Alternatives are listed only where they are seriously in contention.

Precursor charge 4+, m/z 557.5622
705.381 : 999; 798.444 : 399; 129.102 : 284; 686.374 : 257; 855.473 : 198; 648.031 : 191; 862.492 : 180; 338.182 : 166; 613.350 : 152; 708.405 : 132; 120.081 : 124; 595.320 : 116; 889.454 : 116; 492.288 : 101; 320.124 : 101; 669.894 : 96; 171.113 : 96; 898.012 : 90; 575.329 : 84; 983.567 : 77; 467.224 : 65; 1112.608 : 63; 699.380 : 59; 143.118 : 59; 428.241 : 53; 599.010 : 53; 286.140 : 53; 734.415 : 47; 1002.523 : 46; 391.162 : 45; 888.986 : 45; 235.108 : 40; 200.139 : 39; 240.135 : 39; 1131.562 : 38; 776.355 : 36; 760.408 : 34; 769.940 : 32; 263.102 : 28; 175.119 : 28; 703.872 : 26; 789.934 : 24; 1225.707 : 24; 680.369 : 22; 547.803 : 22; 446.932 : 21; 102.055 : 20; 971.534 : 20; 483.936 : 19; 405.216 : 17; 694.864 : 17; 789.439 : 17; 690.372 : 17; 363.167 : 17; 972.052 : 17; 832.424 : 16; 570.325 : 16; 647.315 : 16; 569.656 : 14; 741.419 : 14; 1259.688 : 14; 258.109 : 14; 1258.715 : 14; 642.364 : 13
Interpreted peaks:
m/z 175.119: y(1)
m/z 338.182: y(2)
m/z 467.224: y(3)
m/z 595.320: y(4)
m/z 708.405: y(5)
m/z 855.473: y(6)
m/z 428.241: y(6)++
m/z 983.567: y(7)
m/z 492.288: y(7)++
m/z 1112.608: y(8)
m/z 1225.707: y(9)
m/z 613.350: y(9)++
m/z 669.894: y(10)++
m/z 446.932: y(10)+++
m/z 734.415: y(11)++
m/z 769.940: y(12)++
m/z 798.444: y(13)++
m/z 862.492: y(14)++
m/z 575.329: y(14)+++
m/z 898.012: y(15)++
m/z 599.010: y(15)+++
m/z 971.534: y(16)++
m/z 648.031: y(16)+++
m/z 686.374: y(17)+++
m/z 705.381: y(18)+++
m/z 171.113: b(2)
m/z 286.140: b(3)
m/z 1002.523: b(10)
m/z 547.803: y(8)-H2O++
m/z 789.439: y(13)-H2O++
m/z 789.934: y(13)-NH3++
m/z 143.118: a(2)
m/z 200.139: int AK
m/z 235.108: int DF-CO
m/z 258.109: int GAE
m/z 263.102: int DF
m/z 320.124: int GDF
m/z 391.162: int GDFA
m/z 405.216: int EKF
m/z 102.055: E immonium
m/z 120.081: F immonium
Best hit: LGDFAKGAELLEKFLKEYR
Conf.: confident, 99%
Modified residues: none | Protein's organism: Akkermansia muciniphila | Neutral mass: 2226.220 Da | Order taken from the database: none

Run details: Sampled organism(s): Akkermansia muciniphila ATCC BAA-835. Experimental condition: strain: MucT (ATCC BAA-835); material: cells; medium: basal medium; treatment: vehicle control; time: 12 h. Protein cleavage by trypsin. Fragment spectra were generated by HCD and measured on Orbitrap Exploris 480.